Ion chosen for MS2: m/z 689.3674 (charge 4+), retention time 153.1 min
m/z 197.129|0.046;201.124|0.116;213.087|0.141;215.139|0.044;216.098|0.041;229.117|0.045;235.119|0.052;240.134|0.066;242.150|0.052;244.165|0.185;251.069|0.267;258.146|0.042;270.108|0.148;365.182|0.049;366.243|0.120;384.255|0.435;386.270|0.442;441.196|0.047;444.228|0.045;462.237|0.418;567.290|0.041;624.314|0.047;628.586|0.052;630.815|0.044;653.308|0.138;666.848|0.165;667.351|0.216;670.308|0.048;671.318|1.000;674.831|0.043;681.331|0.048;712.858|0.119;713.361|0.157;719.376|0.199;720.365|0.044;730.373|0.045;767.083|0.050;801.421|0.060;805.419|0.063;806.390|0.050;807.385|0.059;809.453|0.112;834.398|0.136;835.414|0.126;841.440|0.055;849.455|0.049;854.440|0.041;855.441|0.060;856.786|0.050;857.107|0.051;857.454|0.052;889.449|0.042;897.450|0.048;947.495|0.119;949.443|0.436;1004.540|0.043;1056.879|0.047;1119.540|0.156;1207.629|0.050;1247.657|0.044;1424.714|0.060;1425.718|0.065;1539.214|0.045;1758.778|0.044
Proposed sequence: VSGPDLDLNLKGPSLKGDLDASVPSMK picked at isotope +1 - good
Chemical formula: C119H201N31O41S | Calculated monoisotopic mass: 2752.4317 Da | Share of listed intensity explained: 18% | Protein: Neuroblast differentiation-associated protein AHNAK (AHNAK, Q09666) | Location: 5297-5323 | Species: Homo sapiens | Precursor neutral mass: 2753.440 Da (M+1 peak) | Stretches of unproven order: V1-K11, G12-L15, G17-D18, A21-V23, S25-K27
Fragment ions: 462.237 is y4; 719.376 is y7; 1119.540 is y11; 834.398 is y8; 947.495 is y9; 809.453 is b16-NH3 2+; 801.421 is y16 2+; 365.182 is y3; 624.314 is y12 2+; 444.228 is y4-H2O

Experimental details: The analysed material came from Homo sapiens. Digestion protease: trypsin. Fragmentation technique: HCD.